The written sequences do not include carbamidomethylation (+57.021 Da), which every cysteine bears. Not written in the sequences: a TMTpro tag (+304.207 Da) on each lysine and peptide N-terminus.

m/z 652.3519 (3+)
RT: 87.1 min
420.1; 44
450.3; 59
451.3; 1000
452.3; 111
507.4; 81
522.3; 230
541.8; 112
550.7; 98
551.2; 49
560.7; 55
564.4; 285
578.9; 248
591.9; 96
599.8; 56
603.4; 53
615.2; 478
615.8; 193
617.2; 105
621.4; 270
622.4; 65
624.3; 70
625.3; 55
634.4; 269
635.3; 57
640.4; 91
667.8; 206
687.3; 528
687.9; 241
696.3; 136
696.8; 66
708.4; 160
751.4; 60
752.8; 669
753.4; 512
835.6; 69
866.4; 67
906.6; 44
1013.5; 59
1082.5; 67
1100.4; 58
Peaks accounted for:
451.3: y1
564.4: y2
621.4: y3
708.4: y4
420.1: b1
751.4: b4
866.4: b5
1013.5: b6
507.4: b6++
1100.4: b7
550.7: b7++
624.3: b8++
667.8: b9++
696.3: b10++
752.8: b11++
1082.5: b7-H2O
541.8: b7-H2O++
615.2: b8-H2O++
687.3: b10-H2O++
452.3: y1 isotope
622.4: y3 isotope
Candidate: DPAYDFSFSGLK
Certainty: 75%
Other contenders: DAPYDFSFSGLK, probability 15%
Another sequence also explains some of the peaks.

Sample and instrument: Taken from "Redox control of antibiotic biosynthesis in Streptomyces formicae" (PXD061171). The origin of the sample is Streptomyces formicae. Conditions of this sample: material: whole-cell biomass; medium: SFM agar; time: 5 days growth. Protease for the digest: trypsin. Peptides were fragmented with CID and the spectra were recorded on Orbitrap Eclipse. Fragment m/z values are accurate only to about 0.5.